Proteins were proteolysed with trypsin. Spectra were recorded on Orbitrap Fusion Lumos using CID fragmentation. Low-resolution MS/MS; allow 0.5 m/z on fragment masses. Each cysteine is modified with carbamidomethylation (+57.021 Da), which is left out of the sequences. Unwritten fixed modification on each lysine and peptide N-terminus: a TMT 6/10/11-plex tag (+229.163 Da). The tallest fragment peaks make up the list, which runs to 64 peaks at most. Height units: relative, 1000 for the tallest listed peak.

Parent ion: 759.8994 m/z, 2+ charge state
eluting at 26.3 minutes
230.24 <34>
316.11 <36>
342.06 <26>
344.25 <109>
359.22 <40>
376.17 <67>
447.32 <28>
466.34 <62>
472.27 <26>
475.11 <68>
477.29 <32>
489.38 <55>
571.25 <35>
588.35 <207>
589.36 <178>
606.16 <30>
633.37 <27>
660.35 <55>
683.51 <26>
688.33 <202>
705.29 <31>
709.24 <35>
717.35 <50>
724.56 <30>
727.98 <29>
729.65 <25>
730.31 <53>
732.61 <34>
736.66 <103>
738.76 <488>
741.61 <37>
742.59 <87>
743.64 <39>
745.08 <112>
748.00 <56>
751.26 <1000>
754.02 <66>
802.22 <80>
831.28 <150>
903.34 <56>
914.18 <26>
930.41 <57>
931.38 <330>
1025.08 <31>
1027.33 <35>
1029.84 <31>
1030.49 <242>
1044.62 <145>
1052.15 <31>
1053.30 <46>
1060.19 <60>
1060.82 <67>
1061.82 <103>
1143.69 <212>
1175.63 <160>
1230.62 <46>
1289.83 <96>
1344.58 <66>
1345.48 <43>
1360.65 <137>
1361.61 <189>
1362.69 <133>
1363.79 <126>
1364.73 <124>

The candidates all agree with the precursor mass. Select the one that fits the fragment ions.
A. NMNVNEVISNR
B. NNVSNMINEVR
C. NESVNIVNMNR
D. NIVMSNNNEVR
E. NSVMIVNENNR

NMNVNEVISNR, labeled A.

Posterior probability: 99%
Annotation:
376.17,y3
489.38,y4
588.35,y5
717.35,y6
831.28,y7
930.41,y8
1044.62,y9
1175.63,y10
344.25,b1
475.11,b2
688.33,b4
802.22,b5
931.38,b6
1030.49,b7
1143.69,b8
1230.62,b9
1344.58,b10
472.27,y4-NH3
316.11,a1
447.32,a2
660.35,a4
751.26,p-H2O²⁺
1345.48,b10+i